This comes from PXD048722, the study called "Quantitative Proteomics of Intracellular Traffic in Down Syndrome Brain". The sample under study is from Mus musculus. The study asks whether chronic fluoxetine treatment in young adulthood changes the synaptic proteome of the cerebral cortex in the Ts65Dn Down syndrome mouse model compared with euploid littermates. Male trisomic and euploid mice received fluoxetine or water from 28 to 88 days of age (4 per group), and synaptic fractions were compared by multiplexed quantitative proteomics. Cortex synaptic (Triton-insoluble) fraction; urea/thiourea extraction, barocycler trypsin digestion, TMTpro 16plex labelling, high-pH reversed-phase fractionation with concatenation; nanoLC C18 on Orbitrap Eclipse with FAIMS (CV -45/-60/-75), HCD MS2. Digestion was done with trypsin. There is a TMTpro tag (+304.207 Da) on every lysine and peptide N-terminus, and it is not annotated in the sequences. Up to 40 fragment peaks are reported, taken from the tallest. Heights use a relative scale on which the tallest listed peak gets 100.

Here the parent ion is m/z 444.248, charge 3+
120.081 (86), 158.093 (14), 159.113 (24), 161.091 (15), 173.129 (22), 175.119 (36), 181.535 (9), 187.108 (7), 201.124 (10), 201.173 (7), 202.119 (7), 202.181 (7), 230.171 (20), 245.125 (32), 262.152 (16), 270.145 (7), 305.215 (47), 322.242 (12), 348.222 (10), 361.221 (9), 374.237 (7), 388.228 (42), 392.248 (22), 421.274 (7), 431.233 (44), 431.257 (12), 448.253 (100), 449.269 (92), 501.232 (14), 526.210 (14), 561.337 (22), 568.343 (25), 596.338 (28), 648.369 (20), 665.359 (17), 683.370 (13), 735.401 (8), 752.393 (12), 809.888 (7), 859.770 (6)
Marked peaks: 175.119 (y1 +R), 262.152 (y2 +S), 361.221 (y3 +V), 448.253 (y4 +S), 561.337 (y5 +I), 648.369 (y6 +S), 735.401 (y7 +S), 392.248 (b1 +S), 449.269 (b2 +G), 596.338 (b3 +F), 683.370 (b4 +S), 158.093 (y1-NH3), 245.125 (y2-NH3), 431.257 (b2-H2O), 665.359 (b4-H2O), 752.393 (b5-H2O), 421.274 (a2), 568.343 (a3), 159.113 (internal SV-CO), 173.129 (internal SI-CO), 187.108 (internal SV), 201.124 (internal SI), 120.081 (immonium F), 305.215 (tag ion)
Sequence: SGFSSISVSR (0.99)
Modifications: only the fixed ones; Calculated monoisotopic mass: 1329.7213 Da; Intensity explained: 75%; Bonds covered: 9 of 9; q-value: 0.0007; Measured neutral mass: 1329.722 Da; Stretches of unproven order: none